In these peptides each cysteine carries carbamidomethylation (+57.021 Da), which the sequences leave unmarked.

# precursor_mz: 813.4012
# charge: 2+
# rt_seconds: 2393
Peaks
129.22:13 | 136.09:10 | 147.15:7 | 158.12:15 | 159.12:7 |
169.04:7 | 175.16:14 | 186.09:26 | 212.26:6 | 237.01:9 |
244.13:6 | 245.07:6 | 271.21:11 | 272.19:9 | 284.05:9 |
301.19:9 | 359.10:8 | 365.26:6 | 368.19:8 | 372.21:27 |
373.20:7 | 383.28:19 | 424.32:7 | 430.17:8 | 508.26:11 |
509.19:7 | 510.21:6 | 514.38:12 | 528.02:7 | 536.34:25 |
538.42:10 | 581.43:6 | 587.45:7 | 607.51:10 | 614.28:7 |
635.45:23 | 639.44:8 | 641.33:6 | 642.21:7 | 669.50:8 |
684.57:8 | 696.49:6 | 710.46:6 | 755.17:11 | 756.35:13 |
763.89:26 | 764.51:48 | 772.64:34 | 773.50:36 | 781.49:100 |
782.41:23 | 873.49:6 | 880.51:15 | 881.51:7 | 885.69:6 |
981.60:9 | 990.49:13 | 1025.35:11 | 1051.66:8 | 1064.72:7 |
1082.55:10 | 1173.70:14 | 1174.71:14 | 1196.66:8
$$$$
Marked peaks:
147.15: y1+
383.28: y3+
514.38: y4+
684.57: y6+
781.49: y7+
880.51: y8+
981.60: y9+
1082.55: y10+
1196.66: y11+
756.35: y14++
186.09: b2+
301.19: b3+
430.17: b4+
365.26: y3-H2O+
764.51: y7-NH3+
1064.72: y10-H2O+
169.04: b2-NH3+
284.05: b3-NH3+
158.12: a2+
782.41: y7+ 13C
881.51: y8+ 13C
ID: NADENTTVPGLMHVK (near certain)
Molecular formula: C68H112N20O24S; Calculated monoisotopic mass: 1624.7879 Da; Precursor mass error: -0.0 ppm; Share of listed intensity explained: 43%; Cleavages seen: 12 of 14; Taxon: Mycolicibacterium smegmatis; Observed mass: 1624.788 Da

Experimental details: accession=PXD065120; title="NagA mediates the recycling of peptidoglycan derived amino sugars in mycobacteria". Sample from Mycolicibacterium smegmatis. Sample details: material: whole cells; medium: Middlebrook 7H9; time: mid-exponential phase (OD600 0.8); genotype: wild type. Digestion protease: trypsin. Note that the instrument was Orbitrap Fusion. Fragment m/z values are accurate only to about 0.5.